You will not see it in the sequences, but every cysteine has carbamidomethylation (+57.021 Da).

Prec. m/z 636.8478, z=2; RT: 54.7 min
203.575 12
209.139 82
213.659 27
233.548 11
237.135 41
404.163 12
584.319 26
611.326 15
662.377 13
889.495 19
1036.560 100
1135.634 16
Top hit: HVFGK[Acetyl]TLICR [fairly high, 90%]
Share of listed intensity explained: 77%
Backbone bonds with an ion: 4 of 9
Source protein: Structural maintenance of chromosomes protein 3 (SMC3, Q9UQE7)
Organism: Homo sapiens
Measured neutral mass: 1271.681 Da
Order not fixed by the main ion series: G4-K5, T6-R10
Assigned peaks: y8 1036.56, a2 209.14, b2 237.14, y7 889.50, y9 1135.63, b5 611.33, y5 662.38

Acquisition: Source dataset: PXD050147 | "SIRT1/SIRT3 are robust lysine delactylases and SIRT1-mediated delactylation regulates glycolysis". Taxonomy: Homo sapiens. Conditions of this sample: strain: HepG2; material: cells; health: hepatoblastoma; genotype: wild type; extract: lysine acetylation peptide enrichment (pan anti-Kac). The digesting enzyme was trypsin. The fragmentation method was HCD, and the measurements were made on Q Exactive HF.